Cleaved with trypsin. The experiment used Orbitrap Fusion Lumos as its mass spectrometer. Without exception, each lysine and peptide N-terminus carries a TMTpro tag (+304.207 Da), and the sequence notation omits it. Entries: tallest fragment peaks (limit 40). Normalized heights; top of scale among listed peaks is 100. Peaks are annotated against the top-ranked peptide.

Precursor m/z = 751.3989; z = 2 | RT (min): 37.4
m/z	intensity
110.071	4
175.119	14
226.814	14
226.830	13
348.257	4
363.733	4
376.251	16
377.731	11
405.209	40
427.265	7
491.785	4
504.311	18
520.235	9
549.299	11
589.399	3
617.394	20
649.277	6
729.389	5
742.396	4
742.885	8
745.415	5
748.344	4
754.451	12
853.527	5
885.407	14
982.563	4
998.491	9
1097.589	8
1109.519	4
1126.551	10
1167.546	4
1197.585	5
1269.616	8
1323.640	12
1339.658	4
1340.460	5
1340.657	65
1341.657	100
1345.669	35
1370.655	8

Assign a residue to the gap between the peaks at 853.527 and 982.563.
Delta = 129.036; match: glutamate (E) (residue mass 129.043).

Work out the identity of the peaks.
175.12: y1, 405.21: y3, 520.24: y4, 649.28: y5, 748.34: y6, 885.41: y7, 998.49: y8, 1126.55: y9, 376.25: b1, 504.31: b2, 617.39: b3, 754.45: b4, 853.53: b5, 427.27: b5^2, 982.56: b6, 491.79: b6^2, 1097.59: b7, 549.30: b7^2, 1109.52: y9-NH3, 348.26: a1, 589.40: a3, 742.40: parent-H2O^2, 742.89: parent-NH3^2, 110.07: Imm-H

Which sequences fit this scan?
AQIHVEDTER (confident, 99%)